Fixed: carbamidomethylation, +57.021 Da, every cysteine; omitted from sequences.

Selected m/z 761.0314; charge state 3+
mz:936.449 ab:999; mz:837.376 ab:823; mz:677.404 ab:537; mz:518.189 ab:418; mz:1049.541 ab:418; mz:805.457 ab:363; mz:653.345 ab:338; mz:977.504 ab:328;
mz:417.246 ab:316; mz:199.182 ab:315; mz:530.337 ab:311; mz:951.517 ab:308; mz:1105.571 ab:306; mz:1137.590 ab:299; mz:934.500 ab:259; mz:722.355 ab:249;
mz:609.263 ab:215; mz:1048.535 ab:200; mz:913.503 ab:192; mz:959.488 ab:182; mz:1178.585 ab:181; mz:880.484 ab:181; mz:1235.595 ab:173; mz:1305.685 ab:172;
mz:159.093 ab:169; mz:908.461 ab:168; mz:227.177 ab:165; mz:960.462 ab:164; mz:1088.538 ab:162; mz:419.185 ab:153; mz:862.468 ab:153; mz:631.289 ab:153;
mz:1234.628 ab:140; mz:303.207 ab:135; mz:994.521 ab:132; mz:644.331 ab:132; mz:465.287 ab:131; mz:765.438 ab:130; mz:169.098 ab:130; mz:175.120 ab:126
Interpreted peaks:
y_9 934.500
y_11 +GG 1048.535
y_12 +G 1105.571
b_5 518.189
y_12-NH3 1088.538
Ranking:
* (-17.03)-QGEYGLASICNGGGGASAM(+15.99)LIQK | 60%
Neutral mass: 2280.072 Da

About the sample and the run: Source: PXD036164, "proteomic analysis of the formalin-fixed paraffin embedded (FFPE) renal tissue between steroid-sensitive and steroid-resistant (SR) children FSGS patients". The material is from Homo sapiens. Conditions of this sample: material: kidney biopsy, formalin-fixed paraffin-embedded; clinical group: focal segmental glomerulosclerosis (children). The digest was prepared with trypsin. Fragmentation was carried out by HCD, with Q Exactive HF as the instrument.